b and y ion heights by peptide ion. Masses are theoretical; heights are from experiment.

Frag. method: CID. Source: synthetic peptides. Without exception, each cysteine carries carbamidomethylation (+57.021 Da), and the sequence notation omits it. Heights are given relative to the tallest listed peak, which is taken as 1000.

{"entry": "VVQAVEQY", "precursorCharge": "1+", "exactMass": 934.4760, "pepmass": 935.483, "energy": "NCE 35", "msms": [[310.14, 30, "y2"], [327.20, 100, "b3"], [398.24, 310, "b4"], [439.18, 30, "y3"], [497.31, 720, "b5"], [538.25, 60, "y4"], [609.29, 170, "y5"], [626.35, 770, "b6"], [737.35, 370, "y6"], [754.41, 1000, "b7"]]}

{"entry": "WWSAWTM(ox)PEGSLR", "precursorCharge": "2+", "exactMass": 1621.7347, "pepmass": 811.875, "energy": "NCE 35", "msms": [[288.20, 20, "y2"], [373.17, 210, "b2"], [375.24, 20, "y3"], [432.26, 100, "y4"], [453.72, 20, "y8^2+"], [460.20, 90, "b3"], [531.24, 60, "b4"], [546.76, 30, "y9^2+"], [561.30, 30, "y5"], [582.28, 20, "y10^2+"], [625.80, 30, "y11^2+"], [658.35, 1000, "y6"], [717.31, 140, "b5"], [718.84, 90, "y12^2+"], [805.39, 180, "y7"], [818.36, 20, "b6"], [906.43, 660, "y8"], [965.40, 210, "b7"], [1092.51, 440, "y9"], [1163.55, 230, "y10"], [1191.49, 50, "b9"], [1248.51, 20, "b10"], [1250.58, 820, "y11"], [1335.55, 20, "b11"], [1448.63, 20, "b12"]]}

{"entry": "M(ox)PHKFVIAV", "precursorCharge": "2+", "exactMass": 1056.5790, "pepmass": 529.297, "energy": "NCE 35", "msms": [[189.12, 30, "y2"], [245.10, 60, "b2"], [302.21, 30, "y3"], [329.16, 40, "b5^2+"], [382.15, 10, "b3"], [407.25, 1000, "y7^2+"], [435.24, 90, "b7^2+"], [455.78, 10, "y8^2+"], [470.76, 230, "b8^2+"], [510.25, 20, "b4"], [676.44, 20, "y6"], [756.39, 20, "b6"], [813.50, 160, "y7"], [869.47, 60, "b7"]]}

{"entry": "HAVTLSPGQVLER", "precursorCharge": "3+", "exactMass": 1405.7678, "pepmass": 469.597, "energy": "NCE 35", "msms": [[175.12, 20, "y1"], [304.16, 40, "y2"], [305.17, 80, "b6^2+"], [322.69, 20, "y5^2+"], [382.21, 50, "b8^2+"], [399.73, 1000, "y7^2+"], [417.25, 170, "y3"], [443.24, 70, "y8^2+"], [446.24, 80, "b9^2+"], [495.77, 160, "b10^2+"], [516.31, 100, "y4"], [522.30, 100, "b5"], [552.31, 70, "b11^2+"], [609.34, 390, "b6"], [616.84, 30, "b12^2+"], [644.37, 30, "y5"], [701.39, 30, "y6"], [798.45, 80, "y7"], [891.47, 20, "b9"]]}

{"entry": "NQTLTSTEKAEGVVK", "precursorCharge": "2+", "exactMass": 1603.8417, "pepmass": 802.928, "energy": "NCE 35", "msms": [[243.11, 100, "b2"], [246.18, 80, "y2"], [344.16, 90, "b3"], [345.25, 40, "y3"], [402.27, 200, "y4"], [457.24, 30, "b4"], [524.29, 40, "y10^2+"], [531.31, 100, "y5"], [558.29, 90, "b5"], [574.81, 40, "y11^2+"], [602.35, 200, "y6"], [630.81, 40, "b12^2+"], [631.35, 130, "y12^2+"], [645.32, 50, "b6"], [680.34, 100, "b13^2+"], [681.88, 730, "y13^2+"], [729.88, 60, "b14^2+"], [730.45, 320, "y7"], [745.91, 100, "y14^2+"], [746.37, 90, "b7"], [859.49, 200, "y8"], [875.41, 60, "b8"], [960.54, 260, "y9"], [1003.51, 60, "b9"], [1047.57, 590, "y10"], [1074.54, 110, "b10"], [1148.62, 1000, "y11"], [1203.59, 230, "b11"], [1260.61, 50, "b12"], [1261.70, 360, "y12"], [1359.68, 200, "b13"], [1362.75, 400, "y13"], [1458.74, 160, "b14"]]}

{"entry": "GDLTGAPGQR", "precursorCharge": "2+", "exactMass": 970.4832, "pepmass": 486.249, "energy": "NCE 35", "msms": [[173.06, 110, "b2"], [175.12, 120, "y1"], [286.14, 90, "b3"], [293.16, 10, "y6^2+"], [343.68, 50, "y7^2+"], [360.20, 30, "y3"], [387.19, 490, "b4"], [400.22, 220, "y8^2+"], [444.21, 90, "b5"], [457.25, 1000, "y4"], [515.25, 520, "b6"], [528.29, 160, "y5"], [585.31, 900, "y6"], [612.30, 30, "b7"], [686.36, 320, "y7"], [797.38, 240, "b9"], [799.44, 20, "y8"]]}

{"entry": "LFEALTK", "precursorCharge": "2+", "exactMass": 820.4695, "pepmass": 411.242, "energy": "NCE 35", "msms": [[248.16, 20, "y2"], [261.16, 300, "b2"], [354.70, 10, "y6^2+"], [361.24, 20, "y3"], [390.20, 30, "b3"], [432.28, 90, "y4"], [461.24, 10, "b4"], [561.32, 1000, "y5"], [574.32, 10, "b5"], [708.39, 200, "y6"]]}

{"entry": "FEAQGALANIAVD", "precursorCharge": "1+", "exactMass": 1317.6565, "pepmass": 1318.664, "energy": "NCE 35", "msms": [[604.27, 20, "b6"], [715.40, 30, "y7"], [717.36, 60, "b7"], [788.39, 90, "b8"], [843.46, 20, "y9"], [902.44, 150, "b9"], [971.52, 30, "y10"], [1015.52, 810, "b10"], [1042.55, 70, "y11"], [1086.56, 340, "b11"], [1171.60, 10, "y12"], [1185.63, 1000, "b12"]]}

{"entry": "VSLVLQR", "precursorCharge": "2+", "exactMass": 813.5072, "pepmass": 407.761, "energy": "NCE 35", "msms": [[175.12, 110, "y1"], [187.11, 260, "b2"], [300.19, 110, "b3"], [303.18, 170, "y2"], [314.71, 290, "y5^2+"], [358.23, 70, "y6^2+"], [399.26, 1000, "b4"], [416.26, 670, "y3"], [512.34, 80, "b5"], [515.33, 530, "y4"], [628.41, 730, "y5"], [640.40, 50, "b6"], [715.45, 150, "y6"]]}

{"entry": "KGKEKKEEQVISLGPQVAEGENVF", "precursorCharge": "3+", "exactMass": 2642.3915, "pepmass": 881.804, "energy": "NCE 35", "msms": [[543.30, 42, "b9^2+"], [592.84, 167, "b10^2+"], [649.38, 667, "b11^2+"], [692.89, 292, "b12^2+"], [694.30, 125, "y6"], [699.45, 42, "b6"], [749.44, 750, "b13^2+"], [765.34, 167, "y7"], [777.95, 542, "b14^2+"], [828.49, 125, "b7"], [864.41, 83, "y8"], [890.50, 125, "b16^2+"], [940.04, 1000, "b17^2+"], [975.55, 625, "b18^2+"], [1040.08, 791, "b19^2+"], [1068.59, 167, "b20^2+"], [1089.52, 167, "y10"], [1101.08, 42, "y20^2+"], [1133.11, 542, "b21^2+"], [1146.54, 333, "y11"], [1165.60, 42, "y21^2+"], [1190.13, 583, "b22^2+"], [1239.66, 208, "b23^2+"], [1258.16, 125, "y23^2+"], [1259.63, 125, "y12"], [1346.66, 250, "y13"]]}

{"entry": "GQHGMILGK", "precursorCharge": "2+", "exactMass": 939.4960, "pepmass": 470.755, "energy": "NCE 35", "msms": [[147.11, 20, "y1"], [186.09, 100, "b2"], [204.13, 70, "y2"], [317.22, 90, "y3"], [323.15, 110, "b3"], [369.19, 10, "b7^2+"], [378.22, 1000, "y7^2+"], [380.17, 30, "b4"], [397.70, 10, "b8^2+"], [430.30, 50, "y4"], [442.24, 60, "y8^2+"], [511.21, 40, "b5"], [561.34, 50, "y5"], [618.36, 420, "y6"], [624.29, 100, "b6"], [737.38, 190, "b7"], [755.42, 420, "y7"], [794.40, 90, "b8"]]}

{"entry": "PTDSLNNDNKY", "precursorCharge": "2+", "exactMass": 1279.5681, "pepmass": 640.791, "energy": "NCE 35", "msms": [[182.08, 38, "y1"], [199.11, 89, "b2"], [310.18, 203, "y2"], [314.13, 405, "b3"], [327.15, 13, "y5^2+"], [384.17, 13, "y6^2+"], [401.17, 266, "b4"], [424.22, 709, "y3"], [440.71, 51, "y7^2+"], [484.23, 25, "y8^2+"], [514.25, 354, "b5"], [539.25, 240, "y4"], [541.74, 658, "y9^2+"], [550.25, 304, "b10^2+"], [592.26, 101, "y10^2+"], [628.29, 392, "b6"], [653.29, 215, "y5"], [742.34, 240, "b7"], [767.33, 646, "y6"], [857.36, 1000, "b8"], [880.42, 228, "y7"], [967.45, 456, "y8"], [971.41, 240, "b9"], [1082.47, 759, "y9"], [1099.50, 203, "b10"], [1183.52, 228, "y10"]]}

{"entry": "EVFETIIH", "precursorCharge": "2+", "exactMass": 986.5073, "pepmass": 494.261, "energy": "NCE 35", "msms": [[156.08, 70, "y1"], [229.12, 110, "b2"], [269.16, 210, "y2"], [376.19, 20, "b3"], [380.21, 990, "y6^2+"], [382.24, 380, "y3"], [429.74, 10, "y7^2+"], [483.29, 1000, "y4"], [505.23, 10, "b4"], [612.34, 470, "y5"], [759.40, 430, "y6"]]}